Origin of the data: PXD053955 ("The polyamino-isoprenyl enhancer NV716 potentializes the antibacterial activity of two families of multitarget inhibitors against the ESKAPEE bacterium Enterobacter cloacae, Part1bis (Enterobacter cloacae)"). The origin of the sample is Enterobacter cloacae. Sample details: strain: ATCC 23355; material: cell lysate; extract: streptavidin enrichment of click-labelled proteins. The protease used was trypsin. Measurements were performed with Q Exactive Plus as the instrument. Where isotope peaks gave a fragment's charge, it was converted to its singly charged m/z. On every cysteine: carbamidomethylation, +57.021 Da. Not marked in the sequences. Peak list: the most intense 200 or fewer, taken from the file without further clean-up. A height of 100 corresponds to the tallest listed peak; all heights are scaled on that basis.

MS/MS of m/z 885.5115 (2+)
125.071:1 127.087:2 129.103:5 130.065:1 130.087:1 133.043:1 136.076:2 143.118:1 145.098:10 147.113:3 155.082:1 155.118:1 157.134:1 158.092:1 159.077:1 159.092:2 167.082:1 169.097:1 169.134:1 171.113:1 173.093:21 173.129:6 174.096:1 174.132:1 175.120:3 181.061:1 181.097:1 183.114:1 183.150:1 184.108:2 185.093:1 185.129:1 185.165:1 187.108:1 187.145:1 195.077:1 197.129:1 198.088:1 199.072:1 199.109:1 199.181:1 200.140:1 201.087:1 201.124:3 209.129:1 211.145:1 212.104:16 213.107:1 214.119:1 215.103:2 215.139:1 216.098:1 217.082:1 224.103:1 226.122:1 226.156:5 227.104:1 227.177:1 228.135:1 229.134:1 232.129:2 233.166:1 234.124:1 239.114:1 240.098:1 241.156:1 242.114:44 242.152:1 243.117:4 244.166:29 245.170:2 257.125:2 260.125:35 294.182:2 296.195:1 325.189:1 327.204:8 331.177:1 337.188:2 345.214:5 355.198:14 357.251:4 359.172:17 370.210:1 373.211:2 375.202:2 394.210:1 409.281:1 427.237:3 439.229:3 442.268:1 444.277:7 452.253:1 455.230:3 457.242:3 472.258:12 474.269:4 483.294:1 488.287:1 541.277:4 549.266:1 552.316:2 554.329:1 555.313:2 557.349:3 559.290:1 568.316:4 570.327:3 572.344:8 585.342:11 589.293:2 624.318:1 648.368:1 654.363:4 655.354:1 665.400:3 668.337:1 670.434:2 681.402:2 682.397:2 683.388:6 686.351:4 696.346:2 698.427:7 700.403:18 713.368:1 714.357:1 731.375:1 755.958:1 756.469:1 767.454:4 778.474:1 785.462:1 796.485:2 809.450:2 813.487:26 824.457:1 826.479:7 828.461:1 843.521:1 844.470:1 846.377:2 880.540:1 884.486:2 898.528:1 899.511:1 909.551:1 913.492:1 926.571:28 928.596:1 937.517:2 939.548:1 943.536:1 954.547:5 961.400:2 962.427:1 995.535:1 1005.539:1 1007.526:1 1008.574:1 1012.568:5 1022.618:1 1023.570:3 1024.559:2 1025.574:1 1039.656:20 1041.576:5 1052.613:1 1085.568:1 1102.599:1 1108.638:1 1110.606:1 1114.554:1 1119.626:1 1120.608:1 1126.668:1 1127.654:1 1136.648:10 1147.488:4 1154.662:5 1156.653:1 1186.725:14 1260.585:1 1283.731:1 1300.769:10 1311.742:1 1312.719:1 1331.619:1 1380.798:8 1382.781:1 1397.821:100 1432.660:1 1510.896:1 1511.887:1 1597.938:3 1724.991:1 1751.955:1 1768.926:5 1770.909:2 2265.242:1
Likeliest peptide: TASLPNFLLLQQSLPK
Estimated probability: 0.99
Modifications: none; Calculated mass: 1769.0087 Da; Precursor error: -0.2 ppm; Bonds covered: 13 of 15; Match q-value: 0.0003; Stretches of unproven order: T1-A2, Q12-S13
Peaks accounted for: y(1) = 147.113, y(2) = 244.166, y(3) = 357.251, y(5) = 572.344, y(6) = 700.403, y(7) = 813.487, y(8) = 926.571, y(9) = 1039.656, y(10) = 1186.725, y(11) = 1300.769, y(12) = 1397.821, y(13) = 1510.896, y(13)^2 = 755.958, y(14) = 1597.938, b(2) = 173.093, b(3) = 260.125, b(4) = 373.211, b(7) = 731.375, y(1)-18 = 129.103, y(1)-17 = 130.087, y(2)-18 = 226.156, y(5)-18 = 554.329, y(5)-17 = 555.313, y(6)-18 = 682.397, y(8)-17 = 909.551, y(11)-17 = 1283.731, y(12)-17 = 1380.798, b(2)-18 = 155.082, b(3)-18 = 242.114, b(4)-18 = 355.198, b(5)-18 = 452.253, b(7)-18 = 713.368, b(10)-18 = 1052.613, a(2) = 145.098, a(3) = 232.129, a(4) = 345.214, internal-AS = 159.077, internal-SL-28 = 173.129, internal-SL-18 = 183.114, internal-LP-28 = 183.150, internal-PN-28 = 184.108, internal-QS-18 = 198.088, internal-LL-28 = 199.181, internal-SL = 201.124, internal-LP = 211.145, internal-PN = 212.104, internal-QS = 216.098, internal-LL = 227.177, internal-QQ-28 = 229.134, internal-LQ = 242.152, internal-QQ = 257.125, internal-LPN = 325.189, internal-PNF = 359.172, internal-LQQ = 370.210, internal-NFL = 375.202, internal-LQQS = 457.242, internal-LPNF = 472.258, internal-LLQQ = 483.294, internal-NFLL = 488.287, internal-PNFLL = 585.342, internal-PNFLLL = 698.427, b(2) M+1 = 174.096, internal-SL-28 M+1 = 174.132, internal-PN M+1 = 213.107, b(3)-18 M+1 = 243.117, y(2) M+1 = 245.170, y(13)^2 M+1 = 756.469, y(13) M+1 = 1511.887